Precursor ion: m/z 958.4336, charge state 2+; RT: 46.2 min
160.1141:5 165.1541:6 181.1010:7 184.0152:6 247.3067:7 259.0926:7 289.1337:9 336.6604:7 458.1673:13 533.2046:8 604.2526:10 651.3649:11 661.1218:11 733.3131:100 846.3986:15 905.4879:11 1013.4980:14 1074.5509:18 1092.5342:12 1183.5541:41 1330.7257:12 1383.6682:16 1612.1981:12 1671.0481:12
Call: C(cam)KDEPGHFVLPC(cam)AEEK
Conf.: 90%
Competing matches: nothing close
Molecular formula: C82H126N22O27S2 | Calculated mass: 1914.8604 Da | Error: -4.1 ppm | Share of listed intensity explained: 60% | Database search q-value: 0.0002 | Organism: Salmo salar | Neutral mass: 1914.853 Da | Peptide ends: one end was not made by the enzyme | Stretches of unproven order: C1-K2, D3-E4, P5-H7, F8-V9, P11-K16
Annotation:
733.3131,y6
846.3986,y7
1092.5342,y9
1383.6682,y12
289.1337,b2
533.2046,b4
1183.5541,b10
259.0926,int(EE)
458.1673,int(PC(cam)AE)

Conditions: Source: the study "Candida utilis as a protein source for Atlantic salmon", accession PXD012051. The biological material was derived from Salmo salar. Conditions of this sample: material: blood plasma. Digestion was done with trypsin. What were the spectra measured on? Q Exactive.